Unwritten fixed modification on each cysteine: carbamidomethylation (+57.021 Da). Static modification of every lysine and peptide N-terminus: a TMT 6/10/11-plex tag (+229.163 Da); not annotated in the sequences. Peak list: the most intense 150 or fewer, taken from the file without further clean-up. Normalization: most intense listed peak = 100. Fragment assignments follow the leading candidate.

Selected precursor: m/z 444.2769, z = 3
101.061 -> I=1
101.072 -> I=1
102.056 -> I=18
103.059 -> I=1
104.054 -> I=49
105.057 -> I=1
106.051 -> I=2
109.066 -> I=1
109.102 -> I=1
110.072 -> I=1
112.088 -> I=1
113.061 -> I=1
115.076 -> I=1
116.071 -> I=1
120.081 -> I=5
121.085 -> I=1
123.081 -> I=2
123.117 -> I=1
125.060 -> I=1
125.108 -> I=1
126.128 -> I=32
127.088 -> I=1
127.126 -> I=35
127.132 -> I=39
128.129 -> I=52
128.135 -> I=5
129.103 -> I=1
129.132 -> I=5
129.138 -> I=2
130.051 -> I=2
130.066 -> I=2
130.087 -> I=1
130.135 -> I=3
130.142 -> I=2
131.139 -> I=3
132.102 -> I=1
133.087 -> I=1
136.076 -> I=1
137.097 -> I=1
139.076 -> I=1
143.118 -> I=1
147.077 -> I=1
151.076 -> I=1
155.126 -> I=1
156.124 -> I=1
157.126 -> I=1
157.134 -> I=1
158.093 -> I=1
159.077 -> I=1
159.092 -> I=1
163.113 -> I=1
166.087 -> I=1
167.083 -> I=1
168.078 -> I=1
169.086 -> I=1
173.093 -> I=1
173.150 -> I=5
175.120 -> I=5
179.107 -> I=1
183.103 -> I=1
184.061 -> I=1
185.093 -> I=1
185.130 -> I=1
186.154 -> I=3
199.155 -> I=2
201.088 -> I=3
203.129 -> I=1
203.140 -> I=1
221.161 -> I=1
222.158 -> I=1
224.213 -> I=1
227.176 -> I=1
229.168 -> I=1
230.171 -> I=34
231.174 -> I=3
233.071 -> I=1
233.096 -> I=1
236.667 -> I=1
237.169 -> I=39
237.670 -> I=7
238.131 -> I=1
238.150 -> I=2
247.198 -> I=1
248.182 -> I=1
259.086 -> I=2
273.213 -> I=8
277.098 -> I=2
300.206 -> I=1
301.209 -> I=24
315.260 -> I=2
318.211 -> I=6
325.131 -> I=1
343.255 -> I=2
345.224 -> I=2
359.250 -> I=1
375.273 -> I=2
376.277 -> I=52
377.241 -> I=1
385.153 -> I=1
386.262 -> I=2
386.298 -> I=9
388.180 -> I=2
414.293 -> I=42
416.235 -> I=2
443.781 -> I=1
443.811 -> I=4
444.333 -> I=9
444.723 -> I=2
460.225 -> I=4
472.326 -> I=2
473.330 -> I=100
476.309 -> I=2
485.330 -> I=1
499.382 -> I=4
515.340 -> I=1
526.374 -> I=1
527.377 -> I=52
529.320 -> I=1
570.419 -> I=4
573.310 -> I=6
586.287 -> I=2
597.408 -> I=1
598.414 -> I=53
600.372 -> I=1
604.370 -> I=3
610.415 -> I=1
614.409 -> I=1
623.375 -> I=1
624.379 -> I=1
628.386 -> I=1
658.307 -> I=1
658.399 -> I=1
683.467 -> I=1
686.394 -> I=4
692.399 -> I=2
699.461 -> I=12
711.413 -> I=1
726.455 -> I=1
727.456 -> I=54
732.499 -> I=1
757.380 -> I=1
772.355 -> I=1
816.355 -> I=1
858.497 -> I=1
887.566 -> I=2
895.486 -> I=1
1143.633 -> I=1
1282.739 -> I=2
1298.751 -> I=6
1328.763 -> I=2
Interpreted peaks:
- y2, 473.33
- b5, 727.46
- b4, 598.41
- reporter, 128.13
- b3, 527.38
- y1, 376.28
- immonium M, 104.05
- b2, 414.29
- y2^2, 237.17
- reporter, 127.13
- reporter, 127.13
- whole tag, 230.17
- reporter, 126.13
- b1, 301.21
- immonium E, 102.06
- a5, 699.46
- a2, 386.30
- a1, 273.21
- y2^2 iso1, 237.67
- reporter, 128.14
- reporter, 129.13
- a3, 499.38
- a4, 570.42
- int AE, 201.09
- y3, 604.37
- reporter, 131.14
- whole tag iso1, 231.17
- reporter, 130.14
- reporter, 130.14
- reporter, 129.14
- b6, 858.50
- immonium M iso1, 105.06
- y1-NH3, 359.25
- int LA, 185.13
- int LA-CO, 157.13
- immonium E iso1, 103.06
- int IL, 227.18
- int AE-CO, 173.09
Peptide: AILAEMPK (0.99)
Mods: only the fixed ones; Chemical formula: C55[13C]8H109N11[15N]2O15S; Precursor mass error: -0.5 ppm; Share of listed intensity explained: 82%; Backbone bonds with an ion: 7 of 7; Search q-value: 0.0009; Protein match: ABC-type transporter, periplasmic component: HAAT family (livK2, Q0K7B6); Location: 352-359

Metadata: The sample originates from Cupriavidus necator H16. Conditions of this sample: strain: H16; material: cells. Peptides were produced with trypsin as the protease. Data were collected on Q Exactive. Processing: isotope clusters collapsed and converted to charge 1; other peaks left as measured.